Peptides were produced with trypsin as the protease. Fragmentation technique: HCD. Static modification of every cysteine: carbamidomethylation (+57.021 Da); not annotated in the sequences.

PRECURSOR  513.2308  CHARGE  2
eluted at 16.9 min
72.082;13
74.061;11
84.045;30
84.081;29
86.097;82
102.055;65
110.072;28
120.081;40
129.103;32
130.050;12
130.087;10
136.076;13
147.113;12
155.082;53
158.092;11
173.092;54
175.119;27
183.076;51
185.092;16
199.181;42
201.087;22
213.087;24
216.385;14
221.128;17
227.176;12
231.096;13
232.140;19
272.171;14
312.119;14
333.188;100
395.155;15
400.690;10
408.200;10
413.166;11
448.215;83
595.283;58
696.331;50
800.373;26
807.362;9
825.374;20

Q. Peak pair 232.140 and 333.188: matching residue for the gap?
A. The match is threonine (T): gap 101.048, residue mass 101.048.

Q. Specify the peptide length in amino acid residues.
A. 9 amino acid residues.

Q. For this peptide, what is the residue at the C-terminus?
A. Arginine, symbol R.

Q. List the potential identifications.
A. EAETFDTGR
Probability: 0.99
Lower-ranked matches: n/a

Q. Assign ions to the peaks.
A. {"immonium T": 74.06, "immonium E-H2O": 84.05, "a1": 102.06, "immonium F": 120.08, "y1-NH3": 158.09, "a2": 173.09, "y1": 175.12, "b2-H2O": 183.08, "b2": 201.09, "internal ET-H2O": 213.09, "internal ET": 231.10, "y2": 232.14, "b3-H2O": 312.12, "y3": 333.19, "b4-H2O": 413.17, "y4": 448.22, "y5": 595.28, "y6": 696.33, "y7-H2O": 807.36, "y7": 825.37}

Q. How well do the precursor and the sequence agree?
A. +0.9 ppm, based on a calculated m/z of 513.2304.